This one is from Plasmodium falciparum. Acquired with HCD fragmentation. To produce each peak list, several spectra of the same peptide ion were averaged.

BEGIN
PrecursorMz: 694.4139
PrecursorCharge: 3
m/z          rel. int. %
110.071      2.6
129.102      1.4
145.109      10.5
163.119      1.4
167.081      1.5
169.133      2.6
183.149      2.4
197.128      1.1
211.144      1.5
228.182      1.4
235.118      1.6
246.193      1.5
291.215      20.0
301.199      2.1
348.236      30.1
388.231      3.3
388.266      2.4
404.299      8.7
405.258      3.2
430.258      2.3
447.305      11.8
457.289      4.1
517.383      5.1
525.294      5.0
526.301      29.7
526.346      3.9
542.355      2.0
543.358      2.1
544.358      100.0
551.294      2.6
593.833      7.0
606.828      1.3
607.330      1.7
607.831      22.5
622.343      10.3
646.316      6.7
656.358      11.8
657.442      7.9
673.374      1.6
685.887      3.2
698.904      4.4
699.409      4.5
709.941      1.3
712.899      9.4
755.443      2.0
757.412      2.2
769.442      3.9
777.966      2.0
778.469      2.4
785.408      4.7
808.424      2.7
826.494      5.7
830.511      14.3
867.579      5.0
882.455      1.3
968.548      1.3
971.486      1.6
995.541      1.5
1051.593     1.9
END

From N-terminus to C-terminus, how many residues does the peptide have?
A total of 14 residues.

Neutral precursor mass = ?
2080.220 Da = 3 × (m/z − 1.00728).

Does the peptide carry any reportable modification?
Yes (an iTRAQ 4-plex tag on the N-terminus, an iTRAQ 4-plex tag on K5 and an iTRAQ 4-plex tag on K14).

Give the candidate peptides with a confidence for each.
(itraq4)-VWPHK(itraq4)DYPLIPVGK(itraq4)
Probability correct: 99%
Other candidates: none

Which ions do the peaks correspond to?
110.071 is imm(H), 145.109 is tag ion, 169.133 is int PV-CO, 183.149 is int PL-CO, 197.128 is int PV, 211.144 is int PL, 235.118 is int PH, 291.215 is y1, 348.236 is y2, 388.231 is int K(itraq4)D, 430.258 is b2, 447.305 is y3, 525.294 is int HK(itraq4)D, 526.301 is b6++, 526.346 is y4-H2O, 544.358 is y4, 551.294 is int K(itraq4)DY, 607.831 is b7++, 622.343 is int PHK(itraq4)D, 656.358 is b8++, 657.442 is y5, 712.899 is b9++, 769.442 is b10++, 777.966 is y11++, 778.469 is y11++ isotope, 785.408 is int PHK(itraq4)DY, 826.494 is y12++, 867.579 is y7, 882.455 is int PHK(itraq4)DYP, 1051.593 is b6

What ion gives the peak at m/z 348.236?
It is y2 at m/z 348.236: the last 2 residues (GK), charge 1+.

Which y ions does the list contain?
y1, y2, y3, y4, y5, y7, y11 and y12.

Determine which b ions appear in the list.
b2, b6, b7, b8, b9 and b10.